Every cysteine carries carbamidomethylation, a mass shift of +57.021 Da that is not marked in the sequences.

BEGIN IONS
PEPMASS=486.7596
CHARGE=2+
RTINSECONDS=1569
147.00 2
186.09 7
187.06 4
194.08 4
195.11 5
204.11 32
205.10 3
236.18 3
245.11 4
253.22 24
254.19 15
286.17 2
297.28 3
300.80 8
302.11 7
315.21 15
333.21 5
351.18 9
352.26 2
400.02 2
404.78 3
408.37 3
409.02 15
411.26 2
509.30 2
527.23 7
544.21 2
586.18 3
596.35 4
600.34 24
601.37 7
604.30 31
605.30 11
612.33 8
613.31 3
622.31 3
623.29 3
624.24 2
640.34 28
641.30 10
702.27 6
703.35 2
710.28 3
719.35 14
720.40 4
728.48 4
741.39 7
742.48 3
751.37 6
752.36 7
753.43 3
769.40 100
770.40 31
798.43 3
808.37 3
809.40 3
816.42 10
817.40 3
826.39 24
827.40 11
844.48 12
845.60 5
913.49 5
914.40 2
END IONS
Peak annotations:
204.11 → y(2) +GK
333.21 → y(3) +E
604.30 → y(6) +GTL
719.35 → y(7) +D
816.42 → y(8) +P
254.19 → b(2) +RP
527.23 → b(5) +DGT
640.34 → b(6) +L
769.40 → b(7) +E
826.39 → b(8) +G
186.09 → y(2)-H2O
315.21 → y(3)-H2O
236.18 → b(2)-H2O
351.18 → b(3)-H2O
509.30 → b(5)-H2O
622.31 → b(6)-H2O
751.37 → b(7)-H2O
752.36 → b(7)-NH3
808.37 → b(8)-H2O
809.40 → b(8)-NH3
612.33 → a(6)
741.39 → a(7)
605.30 → y(6) 13C
641.30 → b(6) 13C
720.40 → y(7) 13C
753.43 → b(7)-NH3 13C
770.40 → b(7) 13C
817.40 → y(8) 13C
827.40 → b(8) 13C
Interpretation: RPDGTLEGK (99%)
Modifications: none | Molecular formula: C40H69N13O15 | Monoisotopic mass: 971.5036 Da | Precursor mass error: +1.1 ppm | Bonds covered: 7 of 8 | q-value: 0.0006 | Neutral mass: 971.505 Da

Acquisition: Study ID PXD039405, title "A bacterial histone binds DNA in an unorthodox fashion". Conditions of this sample: organism: Bdellovibrio bacteriovorus; material: cells; extract: sucrose gradient top fraction (soluble cytosolic proteins); method: LTQ Orbitrap Velos, CID, 120 min stepped gradient. The protease here was trypsin. The technique used to fragment the peptides was CID. Low-resolution MS/MS; allow 0.5 m/z on fragment masses.